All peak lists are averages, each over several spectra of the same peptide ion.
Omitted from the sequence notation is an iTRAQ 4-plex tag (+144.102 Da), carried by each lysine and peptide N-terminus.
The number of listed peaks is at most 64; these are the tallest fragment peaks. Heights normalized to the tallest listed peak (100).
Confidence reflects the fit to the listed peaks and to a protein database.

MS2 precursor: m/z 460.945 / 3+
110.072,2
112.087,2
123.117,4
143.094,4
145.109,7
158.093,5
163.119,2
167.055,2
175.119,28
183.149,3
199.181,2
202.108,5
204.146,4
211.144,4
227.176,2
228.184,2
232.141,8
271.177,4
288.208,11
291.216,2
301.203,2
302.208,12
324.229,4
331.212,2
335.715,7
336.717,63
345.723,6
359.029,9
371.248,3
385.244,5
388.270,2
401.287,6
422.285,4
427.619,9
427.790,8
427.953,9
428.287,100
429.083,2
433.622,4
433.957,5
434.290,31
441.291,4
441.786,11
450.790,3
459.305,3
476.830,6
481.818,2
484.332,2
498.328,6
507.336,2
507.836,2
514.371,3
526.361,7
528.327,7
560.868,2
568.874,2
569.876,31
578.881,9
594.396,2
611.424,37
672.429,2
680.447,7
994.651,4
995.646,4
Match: SVKS[+79.9663]PLLIR
Reliability: 0.99
Modifications: phosphorylation on S4
Molecular formula: C54[13C]6H110N15[15N]2O17P
Theoretical neutral mass: 1379.8145 Da
Share of listed intensity explained: 62%
Organism: Mus musculus
Assigned peaks:
ion	m/z
R-17 immonium	112.09
whole tag	145.11
y1-17	158.09
y1	175.12
internal-PL-28	183.15
internal-LL-28	199.18
a1	204.15
internal-PL	211.14
internal-LL	227.18
b1	232.14
y2-17	271.18
b3(2+)	302.21
internal-PLL	324.23
b2	331.21
b4-98(2+)	336.72
b5-98(2+)	385.24
y3	401.29
p-98(3+)	428.29
b6-98(2+)	441.79
y7-98(2+)	476.83
b7-98(2+)	498.33
y4	514.37
y8-98(2+)	526.36
y5-17	594.40
y5	611.42
b4-98	672.43
y6-98	680.45
b7-98	995.65

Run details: The biological material was derived from Mus musculus. These are HCD spectra.